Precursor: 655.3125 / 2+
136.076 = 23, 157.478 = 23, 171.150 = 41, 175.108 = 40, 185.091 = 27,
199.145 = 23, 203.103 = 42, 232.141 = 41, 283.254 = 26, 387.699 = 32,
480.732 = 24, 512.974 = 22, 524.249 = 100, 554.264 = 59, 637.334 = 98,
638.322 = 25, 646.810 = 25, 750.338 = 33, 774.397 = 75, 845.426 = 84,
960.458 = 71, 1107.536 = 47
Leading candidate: TTFDAHIYEGR
Confidence: high, 99%
Formula: C58H84N16O19; Precursor error: +0.4 ppm; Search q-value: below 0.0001; Source protein: Protein kinase C delta type (Prkcd, P28867); Location: 57-67; Species: Mus musculus; Precursor neutral mass: 1308.610 Da; Order taken from the database: Y8-E9, G10-R11
Peaks accounted for: imm(Y) 136.076; a2 175.108; b2-H2O 185.091; b2 203.103; y2 232.141; y6^2 387.699; y8^2 480.732; y4 524.249; y9^2 554.264; y5 637.334; p-NH3^2 646.810; y6 774.397; y7 845.426; y8 960.458; y9 1107.536

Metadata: Organism of origin: Mus musculus. Peptides were produced with trypsin as the protease. The measurements used Orbitrap Exploris 480 as the mass spectrometer and HCD for fragmentation.